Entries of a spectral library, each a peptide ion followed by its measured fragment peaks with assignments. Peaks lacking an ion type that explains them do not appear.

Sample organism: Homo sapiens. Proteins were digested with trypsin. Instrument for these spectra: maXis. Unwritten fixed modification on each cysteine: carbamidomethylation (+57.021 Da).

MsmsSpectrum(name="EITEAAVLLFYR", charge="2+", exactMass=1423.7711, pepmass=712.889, mz=np.array([225.124, 338.188, 455.212, 485.250, 526.256, 597.289, 598.330, 615.309, 696.361, 810.491, 881.520, 952.554, 1081.615, 1182.652]), intensity=np.array([15.9, 11.5, 17.7, 30.1, 7.5, 64.5, 41.9, 9.4, 7.8, 73.6, 100.0, 15.3, 73.0, 97.7]), ann=["b2-H2O", "y2", "b4-H2O", "y3", "b5-H2O", "b6-H2O", "y4", "b6", "b7-H2O", "y6", "y7", "y8", "y9", "y10"])
Confidence: fairly high

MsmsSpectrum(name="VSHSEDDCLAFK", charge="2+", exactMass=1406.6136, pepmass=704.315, mz=np.array([294.182, 306.155, 324.166, 365.220, 411.204, 638.333, 753.363, 770.294, 868.383, 997.427, 1043.411, 1084.463, 1114.445, 1203.526, 1221.530, 1261.526, 1290.552, 1308.558, 1407.620]), intensity=np.array([1.5, 2.6, 2.6, 1.2, 1.2, 2.9, 1.9, 1.2, 3.5, 3.6, 2.6, 18.3, 4.7, 7.4, 46.0, 3.1, 3.6, 21.8, 100.0]), ann=["y2", "b3-H2O", "b3", "y3", "b4", "y5", "y6", "b7", "y7", "y8", "b9", "y9", "b10", "y10-H2O", "y10", "b11", "y11-H2O", "y11", "precursor"])
Confidence: high

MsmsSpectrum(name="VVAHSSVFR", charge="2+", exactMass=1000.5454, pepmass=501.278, mz=np.array([443.230, 508.286, 595.319, 732.381, 803.408]), intensity=np.array([11.1, 23.8, 100.0, 42.1, 46.2]), ann=["y8-NH3++", "y4", "y5", "y6", "y7"])
Confidence: high